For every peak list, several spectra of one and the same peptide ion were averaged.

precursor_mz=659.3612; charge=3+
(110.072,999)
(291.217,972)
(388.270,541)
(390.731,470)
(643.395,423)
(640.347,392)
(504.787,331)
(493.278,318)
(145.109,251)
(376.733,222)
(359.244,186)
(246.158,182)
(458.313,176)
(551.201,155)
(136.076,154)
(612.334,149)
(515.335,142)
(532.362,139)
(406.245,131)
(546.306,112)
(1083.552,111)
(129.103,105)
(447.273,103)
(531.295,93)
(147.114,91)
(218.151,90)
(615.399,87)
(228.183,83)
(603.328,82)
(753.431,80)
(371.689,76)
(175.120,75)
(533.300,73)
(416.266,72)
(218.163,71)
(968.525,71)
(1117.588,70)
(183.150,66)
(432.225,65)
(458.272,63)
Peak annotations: {"y1": 291.217, "y2": 406.245, "y3": 493.278, "y4": 640.347, "y5": 753.431, "y7": 968.525, "y8": 1083.552, "b1": 246.158, "b2": 359.244, "b3": 458.313, "b4": 515.335, "b5": 643.395, "b6++": 390.731, "b7++": 447.273, "b8++": 504.787, "b10++": 612.334, "b9-H2O++": 546.306, "b10-H2O++": 603.328, "a1": 218.163, "a5": 615.399, "immonium H": 110.072, "intact tag": 145.109}
Call: (itraq4)-TIVGQHLDTNIFSDK(itraq4)
Estimated probability: 99%
Other candidates: n/a
Mods: an iTRAQ 4-plex tag on the N-terminus and an iTRAQ 4-plex tag on K15 | Elemental formula: C82[13C]6H142N22[15N]2O27 | Theoretical neutral mass: 1975.0618 Da | Bonds covered: 13 of 14 | Residues the ladder does not order: T9-N10

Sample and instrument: Origin (species): Plasmodium falciparum. Fragmentation = HCD.